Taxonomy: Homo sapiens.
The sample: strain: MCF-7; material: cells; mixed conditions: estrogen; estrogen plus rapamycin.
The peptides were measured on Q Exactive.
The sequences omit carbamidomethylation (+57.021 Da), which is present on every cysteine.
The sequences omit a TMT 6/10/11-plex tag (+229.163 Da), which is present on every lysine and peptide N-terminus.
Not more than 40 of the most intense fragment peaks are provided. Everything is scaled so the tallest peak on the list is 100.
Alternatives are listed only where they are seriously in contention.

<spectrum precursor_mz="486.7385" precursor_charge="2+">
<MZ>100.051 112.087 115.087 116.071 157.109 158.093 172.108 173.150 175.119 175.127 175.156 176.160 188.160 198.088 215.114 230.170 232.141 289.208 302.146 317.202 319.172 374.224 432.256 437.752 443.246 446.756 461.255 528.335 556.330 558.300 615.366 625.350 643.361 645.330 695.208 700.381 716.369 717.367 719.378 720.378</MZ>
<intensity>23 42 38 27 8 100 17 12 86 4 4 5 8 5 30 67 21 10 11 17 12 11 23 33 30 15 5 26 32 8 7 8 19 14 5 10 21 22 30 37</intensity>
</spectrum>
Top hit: SGS(+79.97)LSGR
Confidence: very strong, 98%
PTMs: phosphorylation on S3
Theoretical neutral mass: 971.4640 Da
Organism: Homo sapiens
Neutral mass: 971.462 Da
Residues the ladder does not order: none
Marked peaks: {"y1": 175.12, "y2": 232.14, "y3": 319.17, "y4": 432.26, "b1": 317.20, "b2": 374.22, "y1-H2O": 157.11, "y1-NH3": 158.09, "y2-NH3": 215.11, "y3-NH3": 302.15, "y6-H3PO4": 558.30, "b3-H3PO4": 443.25, "b4-H3PO4": 556.33, "b5-H3PO4": 643.36, "b6-H3PO4": 700.38, "a1": 289.21, "prec-H3PO4^2": 437.75, "Imm-R-NH3": 112.09, "tag ion": 230.17}